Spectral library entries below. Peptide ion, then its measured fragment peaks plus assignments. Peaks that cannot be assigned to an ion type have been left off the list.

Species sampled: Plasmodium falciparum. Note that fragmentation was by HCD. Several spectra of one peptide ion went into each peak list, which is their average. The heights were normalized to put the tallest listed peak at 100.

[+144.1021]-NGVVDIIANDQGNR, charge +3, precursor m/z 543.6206
145.109 3 whole tag
157.134 2 int(IA-CO)
158.093 4 y1-NH3
175.120 11 y1
185.129 1 int(IA)
186.088 4 int(AN)
215.104 4 int(VD)
230.078 3 int(ND)
244.094 2 int(DQ)
259.153 6 b1
272.137 4 y2-NH3
289.163 2 y2
300.132 1 int(QGN)
301.116 4 int(AND)
316.175 7 b2
329.158 3 y3-NH3
346.185 9 y3
358.137 1 int(NDQ)
387.249 15 a3
398.216 1 b3-NH3
413.241 2 int(DIIA)
415.244 33 b3
456.234 4 y4-H2O
457.216 8 y4-NH3
474.244 29 y4
486.319 1 a4
514.313 14 b4
572.245 2 y5-NH3
589.272 8 y5
612.314 2 b5-NH3
629.341 100 b5
686.289 4 y6-NH3
703.315 16 y6
714.431 3 a6
742.426 17 b6
757.326 7 y7-NH3
774.353 24 y7
870.412 2 y8-NH3
887.437 4 y8
P(correct): 99%

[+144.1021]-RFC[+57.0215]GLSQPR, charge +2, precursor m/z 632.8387
145.108 12 whole tag
158.093 6 y1-NH3
175.119 23 y1
255.146 35 y2-NH3
272.173 12 y2
383.204 3 y3-NH3
389.712 4 b5(2+)
433.228 3 b6(2+)
487.264 3 y4
488.251 8 b7-H2O(2+)
497.258 8 b7(2+)
600.346 3 y5
623.832 11 precursor-H2O(2+)
624.326 100 precursor-NH3(2+)
648.306 4 b4-NH3
657.369 9 y6
665.332 4 b4
750.420 5 a5
761.392 5 b5-NH3
778.414 7 b5
817.399 10 y7
847.439 6 b6-H2O
865.448 10 b6
964.467 35 y8
975.497 2 b7-H2O
993.507 23 b7
1090.560 3 b8
P(correct): 99%

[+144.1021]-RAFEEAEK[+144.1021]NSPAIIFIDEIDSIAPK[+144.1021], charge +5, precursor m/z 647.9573
145.109 12 whole tag
173.129 7 int(SI-CO)
194.638 11 y2(2+)
201.124 6 int(SI)
229.119 9 int(ID)
233.165 12 int(IF-CO)
245.077 15 int(DE)
261.160 7 int(IF)
291.216 48 y1
358.161 7 int(IDE)
376.187 8 int(FID)
388.269 100 y2
459.306 37 y3
484.258 5 b10(3+)
540.287 9 b12(3+)
577.982 13 b13(3+)
615.676 6 b14(3+)
625.347 8 b8(2+)
659.425 5 y5
682.363 5 b9(2+)
716.876 6 b10-H2O(2+)
717.379 6 b10-H2O(2+) M+1
725.881 9 b10(2+)
740.737 4 b17(3+)
801.418 4 b12-NH3(2+)
809.927 77 b12(2+)
866.469 78 b13(2+)
923.011 49 b14(2+)
996.547 21 b15(2+)
1110.599 12 b17(2+)
1175.121 5 b18(2+)
P(correct): 99%

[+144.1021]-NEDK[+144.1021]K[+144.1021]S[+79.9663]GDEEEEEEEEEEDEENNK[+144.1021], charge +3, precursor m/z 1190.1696
102.055 3 Imm-E
145.108 23 whole tag
229.094 15 int(NN)
241.083 8 int(EE-H2O)
259.093 9 int(EE)
259.153 11 b1
291.215 47 y1
388.195 7 b2
388.232 6 y2-NH3
405.258 30 y2
503.223 55 b3
519.301 30 y3
524.312 15 b5(2+)
558.822 22 b6-H3PO4(2+)
644.847 59 b8-H3PO4(2+)
648.343 17 y4
709.368 11 b9-H3PO4(2+)
759.377 7 y5-H2O
773.890 19 b10-H3PO4(2+)
777.388 30 y5
838.410 30 b11-H3PO4(2+)
892.414 20 y6
902.932 29 b12-H3PO4(2+)
967.456 31 b13-H3PO4(2+)
1021.457 20 y7
1031.977 27 b14-H3PO4(2+)
1096.494 19 b15-H3PO4(2+)
1132.488 6 y8-H2O
1150.497 19 y8
1157.515 100 precursor-H3PO4(3+)
1161.016 16 b16-H3PO4(2+)
1225.538 10 b17-H3PO4(2+)
1279.542 14 y9
1408.583 9 y10
P(correct): 99%